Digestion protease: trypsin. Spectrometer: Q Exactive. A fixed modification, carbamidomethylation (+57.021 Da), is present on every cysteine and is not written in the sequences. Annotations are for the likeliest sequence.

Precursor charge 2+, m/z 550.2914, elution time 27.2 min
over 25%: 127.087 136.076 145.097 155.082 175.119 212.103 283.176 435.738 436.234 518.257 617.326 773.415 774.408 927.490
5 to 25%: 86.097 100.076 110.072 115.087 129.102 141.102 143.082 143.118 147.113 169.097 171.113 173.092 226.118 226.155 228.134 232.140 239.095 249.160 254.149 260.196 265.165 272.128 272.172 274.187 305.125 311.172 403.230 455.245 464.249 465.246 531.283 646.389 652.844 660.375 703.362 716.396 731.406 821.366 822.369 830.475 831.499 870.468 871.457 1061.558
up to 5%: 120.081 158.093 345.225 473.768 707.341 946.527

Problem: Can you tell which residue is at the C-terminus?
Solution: Arginine (R)

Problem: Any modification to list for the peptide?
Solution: No.

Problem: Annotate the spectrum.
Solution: 175.119 [y1]; 274.187 [y2]; 403.230 [y3]; 518.257 [y4]; 617.326 [y5]; 716.396 [y6]; 773.415 [y7]; 870.468 [y8]; 435.738 [y8^2+]; 927.490 [y9]; 464.249 [y9^2+]; 173.092 [b2]; 158.093 [y1-17]; 455.245 [y9-18^2+]; 155.082 [b2-18]; 212.103 [b3-18]; 465.246 [b6-18]; 145.097 [a2]; 254.149 [internal PGV]; 311.172 [internal GPGV]

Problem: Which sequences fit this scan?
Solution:
- ATGPGVVDEVR 99%

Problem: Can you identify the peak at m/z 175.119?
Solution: The annotation at m/z 175.119 is y1, which stands for the last residue (R), charge 1+.

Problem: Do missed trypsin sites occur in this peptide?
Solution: Zero missed sites.

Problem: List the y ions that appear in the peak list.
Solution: y1, y2, y3, y4, y5, y6, y7, y8 and y9.